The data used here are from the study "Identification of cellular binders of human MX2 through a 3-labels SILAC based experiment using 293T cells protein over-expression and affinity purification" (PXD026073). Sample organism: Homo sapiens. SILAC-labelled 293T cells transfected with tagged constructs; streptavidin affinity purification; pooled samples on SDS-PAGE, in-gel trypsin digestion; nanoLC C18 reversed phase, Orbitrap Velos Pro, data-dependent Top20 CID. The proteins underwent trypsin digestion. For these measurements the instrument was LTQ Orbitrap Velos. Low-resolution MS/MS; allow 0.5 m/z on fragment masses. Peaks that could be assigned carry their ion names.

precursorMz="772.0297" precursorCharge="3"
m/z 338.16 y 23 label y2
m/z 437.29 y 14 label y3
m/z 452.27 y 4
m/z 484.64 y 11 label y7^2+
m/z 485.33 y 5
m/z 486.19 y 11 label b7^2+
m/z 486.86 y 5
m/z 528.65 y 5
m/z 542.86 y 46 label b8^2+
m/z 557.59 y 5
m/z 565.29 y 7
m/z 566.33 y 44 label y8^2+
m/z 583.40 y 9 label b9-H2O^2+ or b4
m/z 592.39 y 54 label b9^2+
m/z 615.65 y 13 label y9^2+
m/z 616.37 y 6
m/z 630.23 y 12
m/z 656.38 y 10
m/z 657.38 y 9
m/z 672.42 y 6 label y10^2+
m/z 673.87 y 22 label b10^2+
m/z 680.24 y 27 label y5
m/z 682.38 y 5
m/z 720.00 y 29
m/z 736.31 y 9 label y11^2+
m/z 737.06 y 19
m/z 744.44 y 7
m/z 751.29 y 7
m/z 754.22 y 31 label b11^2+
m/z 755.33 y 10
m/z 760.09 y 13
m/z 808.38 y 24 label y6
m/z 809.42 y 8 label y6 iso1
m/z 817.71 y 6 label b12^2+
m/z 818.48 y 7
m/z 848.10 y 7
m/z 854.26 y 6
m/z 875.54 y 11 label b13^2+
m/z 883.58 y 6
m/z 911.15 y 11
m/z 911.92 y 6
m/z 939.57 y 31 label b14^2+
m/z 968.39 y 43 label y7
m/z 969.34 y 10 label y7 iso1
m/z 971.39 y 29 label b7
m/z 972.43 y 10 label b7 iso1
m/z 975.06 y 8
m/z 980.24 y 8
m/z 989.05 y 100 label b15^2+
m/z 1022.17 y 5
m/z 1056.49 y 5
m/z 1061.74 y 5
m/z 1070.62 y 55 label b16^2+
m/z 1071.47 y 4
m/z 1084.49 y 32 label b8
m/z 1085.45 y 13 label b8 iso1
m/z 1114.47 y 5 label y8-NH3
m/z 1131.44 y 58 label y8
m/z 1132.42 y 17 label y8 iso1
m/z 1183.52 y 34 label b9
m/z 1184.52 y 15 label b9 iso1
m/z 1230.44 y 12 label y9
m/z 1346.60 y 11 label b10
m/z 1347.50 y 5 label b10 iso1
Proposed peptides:
1) LH(+57.02)FQMEQIVYC(+57.02)QDQVYR [low, 40%]
2) LHFQME(+57.02)QIVYC(+57.02)QDQVYR [very low, 20%]
3) LHFQM(+57.02)EQIVYC(+57.02)QDQVYR [very low, 5%]
The doubt is over which residue is modified.
Measured neutral mass: 2313.067 Da